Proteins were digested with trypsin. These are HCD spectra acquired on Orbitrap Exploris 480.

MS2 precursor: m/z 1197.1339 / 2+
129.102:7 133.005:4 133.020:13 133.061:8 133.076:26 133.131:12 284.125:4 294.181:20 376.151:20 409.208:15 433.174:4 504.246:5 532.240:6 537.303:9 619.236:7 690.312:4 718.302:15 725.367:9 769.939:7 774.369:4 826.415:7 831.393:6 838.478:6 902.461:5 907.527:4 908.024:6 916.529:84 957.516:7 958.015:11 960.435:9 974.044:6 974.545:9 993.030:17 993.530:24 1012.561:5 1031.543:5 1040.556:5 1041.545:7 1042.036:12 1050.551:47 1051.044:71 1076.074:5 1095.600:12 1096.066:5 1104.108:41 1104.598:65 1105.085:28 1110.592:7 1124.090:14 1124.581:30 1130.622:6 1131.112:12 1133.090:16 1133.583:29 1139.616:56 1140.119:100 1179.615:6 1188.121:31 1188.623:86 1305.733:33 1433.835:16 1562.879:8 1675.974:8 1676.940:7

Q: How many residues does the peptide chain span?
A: The peptide has 21 residues.

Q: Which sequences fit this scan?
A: DAPYDGVLEKPLRITGMKDFK
Confidence: 99%

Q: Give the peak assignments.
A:
1140.12: y20^2 13C
1188.62: p-17^2
916.53: y16^2
1051.04: b19^2 13C
1139.62: y20^2
1050.55: b19^2
1104.11: y19^2
1305.73: y11
1188.12: p-18^2
993.53: b18^2 13C
294.18: y2
376.15: internal-PYD
993.03: b18^2
1433.84: y12
409.21: y3
718.30: b7
1124.09: b20^2
1095.60: y9
1042.04: b19-17^2
1131.11: y20-17^2
725.37: y6
960.44: b9
537.30: y4
974.55: y17^2 13C
1675.97: y14
1562.88: y13
129.10: y1-18
1041.55: b19-18^2
826.42: y7
619.24: b6
532.24: internal-PYDGV
908.02: y16-17^2
831.39: b8
838.48: y14^2
1130.62: y20-18^2
974.04: y17^2
690.31: a7
284.13: b3
907.53: y16-18^2
433.17: internal-PYDG

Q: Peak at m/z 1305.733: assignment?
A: Assignment for m/z 1305.733: y11, i.e. the last 11 residues (PLRITGMKDFK), charge 1+.

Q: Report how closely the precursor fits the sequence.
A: By calculation the m/z is 1197.1303, which means an error of +3.0 ppm.

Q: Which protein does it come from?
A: beta-galactosidase (Amuc_0824, B2UQC2), residues 334 to 354.

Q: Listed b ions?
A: b3, b6, b7, b8, b9, b18, b19 and b20.